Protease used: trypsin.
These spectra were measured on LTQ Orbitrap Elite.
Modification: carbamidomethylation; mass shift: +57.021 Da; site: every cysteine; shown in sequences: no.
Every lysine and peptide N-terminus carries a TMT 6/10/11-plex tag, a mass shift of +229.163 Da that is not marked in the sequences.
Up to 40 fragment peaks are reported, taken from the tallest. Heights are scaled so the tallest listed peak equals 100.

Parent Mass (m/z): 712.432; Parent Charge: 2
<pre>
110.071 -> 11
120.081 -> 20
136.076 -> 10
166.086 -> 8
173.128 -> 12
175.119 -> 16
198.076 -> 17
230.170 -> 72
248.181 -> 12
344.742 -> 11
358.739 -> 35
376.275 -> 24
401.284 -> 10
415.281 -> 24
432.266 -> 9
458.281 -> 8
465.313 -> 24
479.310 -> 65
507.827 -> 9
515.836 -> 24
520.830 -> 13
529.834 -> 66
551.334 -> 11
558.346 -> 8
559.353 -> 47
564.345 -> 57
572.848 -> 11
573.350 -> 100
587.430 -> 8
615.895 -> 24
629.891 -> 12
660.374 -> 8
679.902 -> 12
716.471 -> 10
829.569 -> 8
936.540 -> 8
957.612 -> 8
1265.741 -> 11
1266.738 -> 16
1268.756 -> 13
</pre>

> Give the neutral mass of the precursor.
From (m/z − 1.00728) × 2 we get 1422.849 Da.

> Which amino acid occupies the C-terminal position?
Phenylalanine (F)

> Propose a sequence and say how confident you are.
KELQTSIF
Reliability: 99%

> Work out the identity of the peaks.
ion	m/z
F immonium	120.08
y_1	166.09
cleaved tag	230.17
b_4²⁺	479.31
b_5-H2O²⁺	520.83
b_5²⁺	529.83
b_6-H2O²⁺	564.35
b_6²⁺	573.35
b_1	587.43
b_7²⁺	629.89
b_2	716.47
b_4	957.61

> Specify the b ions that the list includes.
b1, b2, b4, b5, b6 and b7.

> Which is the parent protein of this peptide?
ER membrane protein complex subunit 3 (Emc3, Q5U2V8), residues 254 to 261.

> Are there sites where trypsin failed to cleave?
Cleavage was missed after K1, for a total of 1.